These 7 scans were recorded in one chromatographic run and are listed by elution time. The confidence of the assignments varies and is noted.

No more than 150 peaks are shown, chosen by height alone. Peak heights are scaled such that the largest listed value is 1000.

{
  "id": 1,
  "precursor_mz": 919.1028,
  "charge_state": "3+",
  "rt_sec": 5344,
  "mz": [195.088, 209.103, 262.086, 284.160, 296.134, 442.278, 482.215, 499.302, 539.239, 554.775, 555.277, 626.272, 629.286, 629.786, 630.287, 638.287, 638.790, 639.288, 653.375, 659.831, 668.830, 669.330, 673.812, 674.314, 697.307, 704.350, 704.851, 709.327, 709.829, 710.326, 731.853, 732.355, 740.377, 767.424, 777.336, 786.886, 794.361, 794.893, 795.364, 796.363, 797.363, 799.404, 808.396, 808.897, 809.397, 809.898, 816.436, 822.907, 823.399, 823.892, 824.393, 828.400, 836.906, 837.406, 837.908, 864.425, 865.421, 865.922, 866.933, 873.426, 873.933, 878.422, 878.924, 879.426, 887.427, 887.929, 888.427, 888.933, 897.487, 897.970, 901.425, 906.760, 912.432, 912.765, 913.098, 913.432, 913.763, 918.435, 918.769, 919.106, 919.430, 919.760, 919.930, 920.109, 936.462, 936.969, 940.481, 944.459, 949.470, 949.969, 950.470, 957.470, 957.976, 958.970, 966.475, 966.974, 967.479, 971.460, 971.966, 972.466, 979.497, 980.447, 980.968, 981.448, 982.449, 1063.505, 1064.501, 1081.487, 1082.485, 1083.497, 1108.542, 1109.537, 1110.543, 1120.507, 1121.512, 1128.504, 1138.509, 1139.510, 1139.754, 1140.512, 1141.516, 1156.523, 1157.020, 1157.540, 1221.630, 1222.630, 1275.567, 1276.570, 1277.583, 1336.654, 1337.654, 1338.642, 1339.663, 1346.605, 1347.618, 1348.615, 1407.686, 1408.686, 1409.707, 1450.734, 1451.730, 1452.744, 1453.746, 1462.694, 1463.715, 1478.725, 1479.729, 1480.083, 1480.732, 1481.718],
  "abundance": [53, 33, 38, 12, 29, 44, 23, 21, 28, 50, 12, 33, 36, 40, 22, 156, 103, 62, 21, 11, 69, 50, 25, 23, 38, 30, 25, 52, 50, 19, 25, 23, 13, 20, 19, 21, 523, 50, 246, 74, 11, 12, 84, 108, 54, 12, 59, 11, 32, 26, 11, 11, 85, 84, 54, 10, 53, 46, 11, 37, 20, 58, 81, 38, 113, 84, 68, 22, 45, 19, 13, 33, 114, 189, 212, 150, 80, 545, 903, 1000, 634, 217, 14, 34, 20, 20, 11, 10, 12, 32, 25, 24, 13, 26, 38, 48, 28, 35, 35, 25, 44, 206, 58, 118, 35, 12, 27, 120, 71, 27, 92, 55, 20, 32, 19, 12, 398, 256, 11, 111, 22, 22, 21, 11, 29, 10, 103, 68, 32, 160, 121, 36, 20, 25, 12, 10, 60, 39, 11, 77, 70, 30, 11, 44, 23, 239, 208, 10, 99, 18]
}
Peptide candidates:
1) ATLRGPGYYELDAAHGTWPASGFC[Carbamidomethyl]R selected as M+2 (prob. 0.99)
Annotated peaks: parent^3 13C2 919.106, parent^3 13C 918.769, parent^3 918.435, y7 794.361, y10 1138.509, y10 13C 1139.510, y7 13C 795.364, b14 1478.725, parent-H2O^3 13C2 913.098, b14 13C 1479.729, y8 980.447, parent-H2O^3 13C 912.765, b12 1336.654, y11^2 638.287, parent-H2O^3 13C3 913.432, b12 13C 1337.654, y9 1081.487, y8 13C 981.448, parent-H2O^3 912.432, b17^2 887.427, y10 13C2 1140.512, b15^2 13C 808.897, y11^2 13C 638.790, y11 1275.567, b14 13C2 1480.732, b10 1108.542, b16^2 836.906, b15^2 808.396, b17^2 13C 887.929, b16^2 13C 837.406, b17-NH3^2 878.924, a14 1450.734, y7 13C2 796.363, y9 13C 1082.485, a14 13C 1451.730, b12^2 668.830, y11 13C 1276.570, b17^2 13C2 888.427, y11^2 13C2 639.288, b13 1407.686, b8 816.436, b17-H2O^2 878.422, b10 13C 1109.537, b16^2 13C2 837.908, b15^2 13C2 809.397, HG internal 195.088, y13^2 709.327, b12^2 13C 669.330, y13^2 13C 709.829, b10^2 554.775, b4 442.278, b9 979.497, y11-H2O^2 13C 629.786, b13 13C 1408.686, b17-NH3^2 13C 879.426, y6 697.307, y11-H2O^2 629.286, b18-H2O^2 971.460, y8 13C2 982.449, b18-H2O^2 13C 971.966, AH internal 209.103, y5 626.272, y11 13C2 1277.583, y10-H2O 1120.507, b13^2 704.350, a14 13C2 1452.744, HGT internal 296.134, b11 1221.630, y4 539.239, y9 13C2 1083.497, b13^2 13C 704.851, b18-H2O^2 13C2 972.466, y12^2 673.812, y12 1346.605, y12^2 13C 674.314, y3 482.215, y11-H2O^2 13C2 630.287, y21^2 1156.523, b17^2 13C3 888.933, y10 13C3 1141.516, b5 499.302, y21^2 13C 1157.020, b7 653.375, b10 13C2 1110.543, y7-NH3 777.336, y13^2 13C2 710.326, y10-H2O 13C 1121.512, b10^2 13C 555.277, y12 13C 1347.618, b8-NH3 799.404, b15^2 13C3 809.898, b12-H2O^2 659.831, a14 13C3 1453.746, b16-NH3^2 828.400, y7 13C3 797.363, y12 13C2 1348.615, b11 13C 1222.630

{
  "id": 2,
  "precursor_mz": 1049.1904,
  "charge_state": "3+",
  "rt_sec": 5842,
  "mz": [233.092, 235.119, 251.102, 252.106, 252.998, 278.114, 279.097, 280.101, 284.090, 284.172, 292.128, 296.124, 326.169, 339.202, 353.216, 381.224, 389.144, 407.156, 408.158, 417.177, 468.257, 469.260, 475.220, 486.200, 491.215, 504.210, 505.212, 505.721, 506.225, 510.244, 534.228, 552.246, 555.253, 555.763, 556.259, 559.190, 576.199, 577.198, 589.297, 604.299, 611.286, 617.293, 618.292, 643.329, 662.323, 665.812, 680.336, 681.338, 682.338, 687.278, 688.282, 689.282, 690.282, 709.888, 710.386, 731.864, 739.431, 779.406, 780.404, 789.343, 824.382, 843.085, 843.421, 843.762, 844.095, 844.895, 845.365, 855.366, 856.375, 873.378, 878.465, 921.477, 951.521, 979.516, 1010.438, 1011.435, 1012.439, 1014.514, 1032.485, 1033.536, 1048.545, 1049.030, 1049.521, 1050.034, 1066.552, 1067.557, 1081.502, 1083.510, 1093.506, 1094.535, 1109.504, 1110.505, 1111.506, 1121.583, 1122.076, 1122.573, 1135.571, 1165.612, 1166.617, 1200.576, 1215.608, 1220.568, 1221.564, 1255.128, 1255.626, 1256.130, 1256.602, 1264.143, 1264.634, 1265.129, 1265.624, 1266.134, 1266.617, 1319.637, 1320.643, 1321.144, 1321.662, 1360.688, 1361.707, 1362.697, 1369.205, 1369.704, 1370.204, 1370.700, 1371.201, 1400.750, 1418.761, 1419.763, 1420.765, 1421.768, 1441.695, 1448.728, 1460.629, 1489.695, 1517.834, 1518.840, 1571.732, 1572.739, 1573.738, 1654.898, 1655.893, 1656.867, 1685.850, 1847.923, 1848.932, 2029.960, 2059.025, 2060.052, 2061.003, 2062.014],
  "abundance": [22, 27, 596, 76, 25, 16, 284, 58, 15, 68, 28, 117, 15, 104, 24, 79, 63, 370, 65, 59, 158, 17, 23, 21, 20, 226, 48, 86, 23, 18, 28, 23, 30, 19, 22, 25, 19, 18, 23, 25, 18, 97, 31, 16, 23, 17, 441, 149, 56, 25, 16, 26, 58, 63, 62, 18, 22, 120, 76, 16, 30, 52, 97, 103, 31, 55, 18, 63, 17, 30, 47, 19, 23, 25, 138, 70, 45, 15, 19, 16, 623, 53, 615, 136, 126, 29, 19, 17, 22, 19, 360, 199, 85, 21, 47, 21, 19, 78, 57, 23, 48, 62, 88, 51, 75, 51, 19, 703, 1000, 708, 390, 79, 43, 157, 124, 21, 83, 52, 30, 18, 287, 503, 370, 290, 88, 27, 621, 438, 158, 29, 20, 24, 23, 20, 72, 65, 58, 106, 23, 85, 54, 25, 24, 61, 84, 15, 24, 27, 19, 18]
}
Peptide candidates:
1) DYQPIPGMSENASVHVPGVVSTVVPDSPHK selected as M+2 (prob. 0.99)
Annotated peaks: y25^2 13C 1264.634, y25^2 13C2 1265.129, y25^2 1264.143, y14 1418.761, a2 251.102, y27^2 13C 1369.704, y6 680.336, y14 13C 1419.763, y25^2 13C3 1265.624, b3 407.156, y27^2 13C2 1370.204, y27^2 13C3 1370.700, y27^2 1369.205, b2 279.097, b4 504.210, y14 13C2 1420.765, y4 468.257, y6 13C 681.338, y10 1066.552, y7 779.406, QPI internal 339.202, b5 617.293, y16 1654.898, y3 381.224, y11 1165.612, y7 13C 780.404, a2 13C 252.106, y25-H2O^2 13C 1255.626, y15 1517.834, y2 284.172, b3 13C 408.158, y15 13C 1518.840, y14^2 709.888, b3-H2O 389.144, y14^2 13C 710.386, b2 13C 280.101, y11 13C 1166.617, y6 13C2 682.338, y16 13C 1655.893, y27-NH3^2 1360.688, y25-H2O^2 1255.128, y25-H2O^2 13C2 1256.130, y24^2 1215.608, b4 13C 505.212, y22^2 13C 1122.076, y8 878.465, b5 13C 618.292, y10 13C 1067.557, y14 13C3 1421.768, PDSPH internal 534.228, YQ internal 292.128, y14-H2O 1400.750, PH internal 235.119, y9 979.516, VPGV internal 353.216, y6-H2O 662.323, a5 589.297, y22^2 1121.583, b4-H2O 486.200, y22^2 13C2 1122.573, y4 13C 469.260

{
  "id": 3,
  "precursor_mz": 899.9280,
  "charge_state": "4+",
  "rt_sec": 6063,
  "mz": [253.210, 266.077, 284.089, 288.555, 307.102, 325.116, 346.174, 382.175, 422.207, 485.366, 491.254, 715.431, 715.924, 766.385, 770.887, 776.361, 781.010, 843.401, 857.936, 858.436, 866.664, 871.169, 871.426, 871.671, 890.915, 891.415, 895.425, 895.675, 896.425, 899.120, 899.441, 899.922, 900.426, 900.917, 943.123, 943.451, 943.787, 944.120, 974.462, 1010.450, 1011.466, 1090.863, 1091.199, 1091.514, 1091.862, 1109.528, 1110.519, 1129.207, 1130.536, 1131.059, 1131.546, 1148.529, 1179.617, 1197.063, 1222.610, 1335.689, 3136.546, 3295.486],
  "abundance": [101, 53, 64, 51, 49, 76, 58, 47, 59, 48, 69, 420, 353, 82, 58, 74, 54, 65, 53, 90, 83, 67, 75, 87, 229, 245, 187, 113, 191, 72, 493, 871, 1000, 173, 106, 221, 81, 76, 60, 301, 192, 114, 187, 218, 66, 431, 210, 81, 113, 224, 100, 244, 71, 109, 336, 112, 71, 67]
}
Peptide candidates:
1) NPNTN[Deamidated]NLGLEHMGIEMDKGGHIIVDEFQNTTR selected as M+1 (prob. 0.25)
2) NPN[Deamidated]TNNLGLEHMGIEMDKGGHIIVDEFQNTTR selected as M+1 (prob. 0.25)
3) NPNTNN[Deamidated]LGLEHMGIEMDKGGHIIVDEFQNTTR selected as M+1 (prob. 0.20)
4) N[Deamidated]PNTNNLGLEHMGIEMDKGGHIIVDEFQNTTR selected as M+1 (prob. 0.15)
5) another sequence or form (prob. 0.15)
Annotated peaks (top candidate): y9 1109.528, y10 1222.610, y8 1010.450, y25^3 13C 943.451, y9-H2O 1091.514, y7 13C 896.425, y7 895.425, y29^3 13C 1091.199, y29^3 1090.863, y20^2 1130.536, y11 1335.689, y25^3 943.123, y15^2 13C 858.436, y31^4 13C2 871.671, y6 766.385, y25^3 13C2 943.787, y25^3 13C3 944.120, y31^4 13C 871.426, y4 491.254, y31^4 871.169, y22^3 843.401, y15^2 857.936

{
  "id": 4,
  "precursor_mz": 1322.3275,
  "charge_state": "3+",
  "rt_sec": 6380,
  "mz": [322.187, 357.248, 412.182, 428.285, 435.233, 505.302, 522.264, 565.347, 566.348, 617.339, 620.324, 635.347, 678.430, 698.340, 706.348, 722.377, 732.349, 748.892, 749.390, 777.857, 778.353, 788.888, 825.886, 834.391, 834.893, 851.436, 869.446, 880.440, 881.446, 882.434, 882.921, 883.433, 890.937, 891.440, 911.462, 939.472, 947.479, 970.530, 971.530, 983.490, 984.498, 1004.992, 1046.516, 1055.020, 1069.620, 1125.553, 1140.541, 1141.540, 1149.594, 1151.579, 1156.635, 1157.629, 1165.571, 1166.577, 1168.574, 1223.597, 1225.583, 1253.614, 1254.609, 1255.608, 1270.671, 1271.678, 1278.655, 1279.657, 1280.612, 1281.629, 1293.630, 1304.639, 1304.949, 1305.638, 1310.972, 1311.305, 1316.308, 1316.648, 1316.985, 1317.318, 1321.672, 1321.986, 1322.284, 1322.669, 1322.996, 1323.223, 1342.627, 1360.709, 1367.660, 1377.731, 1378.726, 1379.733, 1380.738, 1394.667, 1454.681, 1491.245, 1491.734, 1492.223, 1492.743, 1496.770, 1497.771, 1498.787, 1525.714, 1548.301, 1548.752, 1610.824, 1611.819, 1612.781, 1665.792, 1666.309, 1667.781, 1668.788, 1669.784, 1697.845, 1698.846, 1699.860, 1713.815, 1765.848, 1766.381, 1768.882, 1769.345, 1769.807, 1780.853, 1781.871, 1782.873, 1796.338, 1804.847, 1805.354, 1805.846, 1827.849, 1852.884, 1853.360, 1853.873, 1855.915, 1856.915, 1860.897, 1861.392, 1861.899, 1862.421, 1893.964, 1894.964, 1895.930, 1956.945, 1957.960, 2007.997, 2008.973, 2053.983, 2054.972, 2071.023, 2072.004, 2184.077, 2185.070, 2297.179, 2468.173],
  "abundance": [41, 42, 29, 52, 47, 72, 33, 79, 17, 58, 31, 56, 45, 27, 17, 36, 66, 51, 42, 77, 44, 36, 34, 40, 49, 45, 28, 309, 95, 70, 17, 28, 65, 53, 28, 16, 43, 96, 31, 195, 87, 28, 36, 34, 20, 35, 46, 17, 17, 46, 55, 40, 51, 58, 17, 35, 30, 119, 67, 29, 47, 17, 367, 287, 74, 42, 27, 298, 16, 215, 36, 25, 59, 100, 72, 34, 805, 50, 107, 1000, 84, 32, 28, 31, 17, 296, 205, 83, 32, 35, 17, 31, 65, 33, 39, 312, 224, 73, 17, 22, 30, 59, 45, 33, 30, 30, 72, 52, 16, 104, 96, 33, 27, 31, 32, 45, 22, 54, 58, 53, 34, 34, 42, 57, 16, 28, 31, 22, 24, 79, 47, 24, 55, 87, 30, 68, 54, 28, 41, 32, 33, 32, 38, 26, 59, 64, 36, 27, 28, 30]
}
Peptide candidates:
1) TPVHSLSFNPAENC[Carbamidomethyl]ILLNTSASNPENSVYELHAIPK selected as M+1 (prob. 0.50)
2) TPVHSLSFNPAENC[Carbamidomethyl]ILLN[Deamidated]TSASNPENSVYELHAIPK (prob. 0.45)
Annotated peaks (top candidate): y13 1496.770, y13 13C 1497.771, b9 983.490, y15 1697.845, parent-NH3^3 13C 1316.648, y15 13C 1698.846, y8 970.530, b34^2 13C2 1861.899, b9 13C 984.498, y5 565.347, y17 1855.915, b14^2 777.857, b12 1280.612, y13 13C2 1498.787, b15 1667.781, parent-NH3^3 13C2 1316.985, b16-NH3^2 882.434, b17 1893.964, y27^2 13C 1491.734, b16^2 890.937, y19 2071.023, y14 1610.824, parent-NH3^3 1316.308, b6-H2O 617.339, b16 1780.853, b6 635.347, b34^2 13C 1861.392, y10 1156.635, b17 13C 1894.964, b16^2 13C 891.440, b15 13C 1668.788, y4 428.285, y13^2 748.892, parent^3 1321.986, b15^2 13C 834.893, y17 13C 1856.915, y11 1270.671, b4 435.233, b11 1151.579, y16 1768.882, y14 13C 1611.819, b8-H2O 851.436, y6 678.430, b14^2 13C 778.353, b17^2 947.479, y3 357.248, y13^2 13C 749.390, y18 1956.945, LHA internal 322.187, b15^2 834.391, y10 13C 1157.629, y19-NH3 2053.983, b7 722.377, y20 2184.077, b19-NH3^2 1046.516, b21-NH3^2 1125.553, b13 1394.667, parent-NH3^3 13C3 1317.318, b19^2 1055.020, b15-NH3^2 825.886, b5 522.264, b18 2007.997, y29-H2O^2 1612.781, y15 13C2 1699.860, y18 13C 1957.960, y27^2 1491.245, y8 13C 971.530, b23-H2O^2 1225.583, b23 2468.173, NPAE internal 412.182, b8 869.446, y21 2297.179, y20 13C 2185.070, y19-NH3 13C 2054.972, b34^2 1860.897, y9 1069.620, y11 13C 1271.678, y5 13C 566.348, b22-H2O^2 1168.574, b15 13C2 1669.784

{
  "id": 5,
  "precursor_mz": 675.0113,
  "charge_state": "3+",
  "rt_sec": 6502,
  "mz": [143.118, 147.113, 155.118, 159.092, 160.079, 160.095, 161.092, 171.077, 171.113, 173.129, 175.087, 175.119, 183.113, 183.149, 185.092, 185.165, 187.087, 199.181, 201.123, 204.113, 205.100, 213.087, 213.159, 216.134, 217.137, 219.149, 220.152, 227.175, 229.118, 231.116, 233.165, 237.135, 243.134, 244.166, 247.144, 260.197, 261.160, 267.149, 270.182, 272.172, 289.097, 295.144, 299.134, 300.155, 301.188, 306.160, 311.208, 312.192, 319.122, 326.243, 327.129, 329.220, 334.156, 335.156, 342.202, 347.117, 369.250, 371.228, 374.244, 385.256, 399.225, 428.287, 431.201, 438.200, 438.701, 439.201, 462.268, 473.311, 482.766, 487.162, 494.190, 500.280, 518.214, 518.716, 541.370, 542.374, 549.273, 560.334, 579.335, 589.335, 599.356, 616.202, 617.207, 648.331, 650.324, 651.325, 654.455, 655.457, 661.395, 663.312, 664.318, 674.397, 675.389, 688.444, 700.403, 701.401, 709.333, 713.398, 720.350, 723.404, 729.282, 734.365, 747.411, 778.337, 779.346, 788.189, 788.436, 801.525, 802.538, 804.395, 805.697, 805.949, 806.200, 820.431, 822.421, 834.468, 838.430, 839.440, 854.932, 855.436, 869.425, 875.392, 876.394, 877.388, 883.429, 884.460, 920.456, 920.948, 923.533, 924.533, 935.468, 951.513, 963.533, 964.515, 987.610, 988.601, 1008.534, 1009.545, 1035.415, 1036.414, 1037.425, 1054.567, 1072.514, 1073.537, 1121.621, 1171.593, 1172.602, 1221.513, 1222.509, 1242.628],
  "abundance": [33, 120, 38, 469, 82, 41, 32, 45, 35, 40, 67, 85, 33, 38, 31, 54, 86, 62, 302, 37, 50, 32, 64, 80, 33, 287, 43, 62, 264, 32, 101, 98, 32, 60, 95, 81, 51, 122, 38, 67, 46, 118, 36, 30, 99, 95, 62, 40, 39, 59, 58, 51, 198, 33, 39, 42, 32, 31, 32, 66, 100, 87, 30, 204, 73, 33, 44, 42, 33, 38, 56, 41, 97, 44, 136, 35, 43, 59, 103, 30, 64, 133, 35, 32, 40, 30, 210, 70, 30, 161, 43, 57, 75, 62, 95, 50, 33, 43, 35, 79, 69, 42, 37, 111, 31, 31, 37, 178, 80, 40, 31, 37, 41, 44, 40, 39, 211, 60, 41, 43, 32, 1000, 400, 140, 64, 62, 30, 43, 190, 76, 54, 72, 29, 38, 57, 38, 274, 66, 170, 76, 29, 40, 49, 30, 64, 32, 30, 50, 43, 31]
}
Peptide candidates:
1) SKLVLIFWC[Carbamidomethyl]PDNC[Carbamidomethyl]EIK selected as M+1 (prob. 0.99)
Annotated peaks: y7 875.392, imm. W 159.092, y7 13C 876.394, b6 654.455, y7^2 438.200, b7 801.525, y8 1035.415, y5 663.312, b5 541.370, PDNC[Carbamidomethyl]E internal 616.202, y1 147.113, y6 778.337, y8^2 518.214, b4 428.287, y2 260.197, b2 216.134, y8 13C 1036.414, y7^2 13C 438.701, b6 13C 655.457, PDNC[Carbamidomethyl]EI internal 729.282, b3-H2O 311.208, LVL internal 326.243, PDN internal 327.129, b8 987.610, b3 329.220, y9 1221.513, y8^2 13C 518.716, y4 549.273, y5 13C 664.318, y9 13C 1222.509, VLIF internal 473.311, imm. W 13C 160.095, b3-NH3 312.192, C[Carbamidomethyl]PDN internal 487.162, PDNC[Carbamidomethyl]E internal 13C 617.207, b5 13C 542.374, y7^2 13C2 439.201, LIF internal 374.244, y3-H2O 371.228, y6 13C 779.346, y8 13C2 1037.425

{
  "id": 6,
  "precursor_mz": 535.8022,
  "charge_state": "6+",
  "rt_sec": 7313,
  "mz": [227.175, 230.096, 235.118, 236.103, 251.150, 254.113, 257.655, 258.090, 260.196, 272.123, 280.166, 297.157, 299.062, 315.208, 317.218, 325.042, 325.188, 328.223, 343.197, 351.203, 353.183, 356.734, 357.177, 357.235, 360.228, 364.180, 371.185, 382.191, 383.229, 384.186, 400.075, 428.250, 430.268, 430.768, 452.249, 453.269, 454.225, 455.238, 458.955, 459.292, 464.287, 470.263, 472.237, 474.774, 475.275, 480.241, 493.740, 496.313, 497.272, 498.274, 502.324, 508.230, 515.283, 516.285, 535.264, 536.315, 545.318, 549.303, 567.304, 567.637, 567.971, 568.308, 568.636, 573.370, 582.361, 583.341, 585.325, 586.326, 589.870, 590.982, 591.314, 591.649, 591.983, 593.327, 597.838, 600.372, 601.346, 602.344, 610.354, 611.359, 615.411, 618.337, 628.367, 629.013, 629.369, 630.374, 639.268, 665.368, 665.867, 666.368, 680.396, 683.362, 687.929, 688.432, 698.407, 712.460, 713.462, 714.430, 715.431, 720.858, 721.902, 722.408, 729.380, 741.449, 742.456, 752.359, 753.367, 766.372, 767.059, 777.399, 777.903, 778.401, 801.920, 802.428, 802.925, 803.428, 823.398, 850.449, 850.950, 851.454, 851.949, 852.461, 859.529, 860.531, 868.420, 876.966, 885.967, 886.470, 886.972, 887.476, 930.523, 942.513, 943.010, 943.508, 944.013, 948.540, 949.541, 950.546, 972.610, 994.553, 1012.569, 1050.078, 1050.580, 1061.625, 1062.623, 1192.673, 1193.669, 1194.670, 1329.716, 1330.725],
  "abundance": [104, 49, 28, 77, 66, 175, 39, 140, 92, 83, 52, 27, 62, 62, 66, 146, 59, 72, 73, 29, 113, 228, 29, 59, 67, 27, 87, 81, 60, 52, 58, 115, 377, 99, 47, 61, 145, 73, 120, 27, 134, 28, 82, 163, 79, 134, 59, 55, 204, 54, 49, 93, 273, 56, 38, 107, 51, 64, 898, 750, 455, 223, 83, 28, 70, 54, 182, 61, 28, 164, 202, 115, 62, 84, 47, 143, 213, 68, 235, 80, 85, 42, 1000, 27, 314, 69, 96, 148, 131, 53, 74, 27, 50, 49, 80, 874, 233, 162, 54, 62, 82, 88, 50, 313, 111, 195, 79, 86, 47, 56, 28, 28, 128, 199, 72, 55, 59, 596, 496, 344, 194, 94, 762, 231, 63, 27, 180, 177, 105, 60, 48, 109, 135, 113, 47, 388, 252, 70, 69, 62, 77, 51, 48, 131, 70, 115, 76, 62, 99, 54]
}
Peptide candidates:
1) KGELSILPSSVTLLAPC[Carbamidomethyl]LHMLPHLHFGLK selected as M+1 (prob. 0.99)
Annotated peaks: b6 628.367, y14^3 567.304, y14^3 13C 567.637, y14^2 850.449, y14^2 13C 850.950, y14^3 13C2 567.971, y8 948.540, y14^2 13C2 851.454, b6 13C 629.369, b7 741.449, b5 515.283, y8 13C 949.541, b6-H2O 610.354, y14^3 13C3 568.308, y5 601.346, b5-H2O 497.272, y15^3 13C 591.314, y13^2 13C 802.428, PC[Carbamidomethyl]LHML internal 752.359, y14^2 13C3 851.949, PSSVTL internal 585.325, y15^2 885.967, y15^2 13C 886.470, PSS-H2O internal 254.113, y15^3 590.982, y8^2 474.774, y6 714.430, y11^2 665.368, a6 600.372, PC[Carbamidomethyl] internal 258.090, y16^2 13C 943.010, y4 464.287, y11^2 13C 665.867, y9 1061.625, y13^2 801.920, y10 1192.673, b4 428.250, y15^3 13C2 591.649, y16^2 13C2 943.508, b7 13C 742.456, y16^2 942.513, y15^2 13C2 886.972, IL internal 227.175, y11 1329.716, PC[Carbamidomethyl]LH internal 508.230, y2 260.196, y12^2 13C 722.408, PSS internal 272.123, PSSVT internal 472.237, y12^2 721.902, LHM internal 382.191, b6-H2O 13C 611.359, y8^2 13C 475.275, PC[Carbamidomethyl]LHML internal 13C 753.367, b10 1012.569, y10 13C 1193.669, LHFG internal 455.238, TLL internal 328.223, y13^2 13C2 802.925, y9 13C 1062.623, y8 13C2 950.546, b6 13C2 630.374, LH internal 251.150, y3 317.218, y15^3 13C3 591.983, b10-H2O 994.553, y10 13C2 1194.670, PSSVTL internal 13C 586.326, y15^2 13C3 887.476, b5 13C 516.285, y13^2 13C3 803.428, y6 13C 715.431, b5-H2O 13C 498.274, y11 13C 1330.725, y11^2 13C2 666.368, PC[Carbamidomethyl]-CO internal 230.096, b12-H2O^2 597.838, y16^2 13C3 944.013, PH internal 235.118, b3-H2O 297.157

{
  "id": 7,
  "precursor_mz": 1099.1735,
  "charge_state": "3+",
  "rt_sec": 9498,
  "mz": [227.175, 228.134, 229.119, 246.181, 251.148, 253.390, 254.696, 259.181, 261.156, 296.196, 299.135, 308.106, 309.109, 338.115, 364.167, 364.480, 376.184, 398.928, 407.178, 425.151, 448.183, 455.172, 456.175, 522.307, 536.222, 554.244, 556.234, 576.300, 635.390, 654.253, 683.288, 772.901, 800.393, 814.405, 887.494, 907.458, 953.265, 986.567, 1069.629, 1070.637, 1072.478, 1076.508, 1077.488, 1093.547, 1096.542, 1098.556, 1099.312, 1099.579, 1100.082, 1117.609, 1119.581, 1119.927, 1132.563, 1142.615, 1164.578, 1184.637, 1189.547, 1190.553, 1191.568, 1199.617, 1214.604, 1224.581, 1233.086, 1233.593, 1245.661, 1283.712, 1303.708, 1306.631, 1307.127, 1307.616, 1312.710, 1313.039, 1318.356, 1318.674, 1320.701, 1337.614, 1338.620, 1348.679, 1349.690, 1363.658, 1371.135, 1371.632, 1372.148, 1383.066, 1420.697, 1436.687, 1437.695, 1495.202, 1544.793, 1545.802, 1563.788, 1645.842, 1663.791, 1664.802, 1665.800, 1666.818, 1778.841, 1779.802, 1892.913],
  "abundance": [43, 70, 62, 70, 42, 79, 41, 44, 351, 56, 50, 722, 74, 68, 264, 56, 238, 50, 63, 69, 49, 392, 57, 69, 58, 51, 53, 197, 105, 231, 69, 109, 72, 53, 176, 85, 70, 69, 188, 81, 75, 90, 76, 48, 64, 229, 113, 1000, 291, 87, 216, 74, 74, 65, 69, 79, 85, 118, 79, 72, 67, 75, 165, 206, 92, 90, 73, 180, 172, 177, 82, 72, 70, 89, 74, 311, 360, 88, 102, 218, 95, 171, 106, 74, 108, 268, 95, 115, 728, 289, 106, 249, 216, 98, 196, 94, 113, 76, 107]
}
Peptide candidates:
1) FC[Carbamidomethyl]FVEFSNGSDIIDNIVFNFESHSIDNK selected as M+1 (prob. 0.99)
Annotated peaks: b2 308.106, b3 455.172, y11 13C 1338.620, y2 261.156, y11 1337.614, y12 1436.687, y3 376.184, y14 1663.791, y22^2 13C 1233.593, y5 576.300, y14 13C2 1665.800, y23^2 1306.631, y23^2 13C 1307.127, y24^2 13C 1371.632, y22^2 1233.086, y10 1190.553, y15 1778.841, y25^2 1420.697, y14 13C 1664.802, y12 13C 1437.695, y24^2 1371.135, y9 1076.508, y22-NH3^2 1224.581, y20^2 1132.563, b2 13C 309.109, y7 800.393, b5 683.288, C[Carbamidomethyl]FV internal 407.178, C[Carbamidomethyl]FVE internal 536.222, b3 13C 456.175, b4 554.244

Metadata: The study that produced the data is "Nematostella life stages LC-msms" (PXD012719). The biological source of the sample is Nematostella vectensis. Enzyme used for proteolysis: trypsin. Measured on Q Exactive (HCD).